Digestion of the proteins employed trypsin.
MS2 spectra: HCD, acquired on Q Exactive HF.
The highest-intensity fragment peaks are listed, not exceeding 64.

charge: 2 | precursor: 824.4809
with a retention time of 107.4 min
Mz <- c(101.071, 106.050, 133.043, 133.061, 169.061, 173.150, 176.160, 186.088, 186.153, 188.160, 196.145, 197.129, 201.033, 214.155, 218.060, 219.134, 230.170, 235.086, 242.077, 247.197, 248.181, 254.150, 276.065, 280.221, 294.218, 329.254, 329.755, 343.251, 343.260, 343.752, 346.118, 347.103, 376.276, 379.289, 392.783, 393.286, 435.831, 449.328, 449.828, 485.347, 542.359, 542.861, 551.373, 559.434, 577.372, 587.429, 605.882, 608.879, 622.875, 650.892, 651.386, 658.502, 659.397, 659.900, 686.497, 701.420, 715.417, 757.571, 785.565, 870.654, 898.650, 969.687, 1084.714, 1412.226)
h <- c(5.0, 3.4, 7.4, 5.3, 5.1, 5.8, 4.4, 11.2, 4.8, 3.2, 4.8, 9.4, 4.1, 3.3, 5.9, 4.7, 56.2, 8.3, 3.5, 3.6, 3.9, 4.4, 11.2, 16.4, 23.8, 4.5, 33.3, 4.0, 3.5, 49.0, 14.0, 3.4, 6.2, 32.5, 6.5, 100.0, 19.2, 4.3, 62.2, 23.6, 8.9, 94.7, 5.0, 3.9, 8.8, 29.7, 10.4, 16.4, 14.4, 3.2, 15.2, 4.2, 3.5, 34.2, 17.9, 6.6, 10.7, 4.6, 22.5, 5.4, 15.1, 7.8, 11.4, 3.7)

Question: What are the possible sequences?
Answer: (tmt)-K(tmt)VVIADC(cam)GQIS
Estimated probability: 99%

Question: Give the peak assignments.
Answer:
b6 2+: 542.86
whole tag: 230.17
b1: 587.43
b5 2+: 485.35
b3: 785.57
b2: 686.50
b8 2+: 651.39
b4: 898.65
b7 2+: 622.88
int. C(cam)GQ: 346.12
b6: 1084.71
b9 2+: 715.42
b5: 969.69
immonium C(cam): 133.04
a4: 870.65
immonium Q: 101.07
y2: 219.13
a3: 757.57
a2: 658.50
a1: 559.43
int. ADC(cam): 347.10
y1: 106.05

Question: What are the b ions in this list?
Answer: b1, b2, b3, b4, b5, b6, b7, b8 and b9.

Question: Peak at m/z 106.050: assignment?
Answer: What appears at m/z 106.050 is y1, namely the last residue (S), charge 1+.

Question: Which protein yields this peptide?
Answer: Peptidyl-prolyl cis-trans isomerase (EMIHUDRAFT_75296, R1E001), residues 162 to 172 (shared; other genes: 1).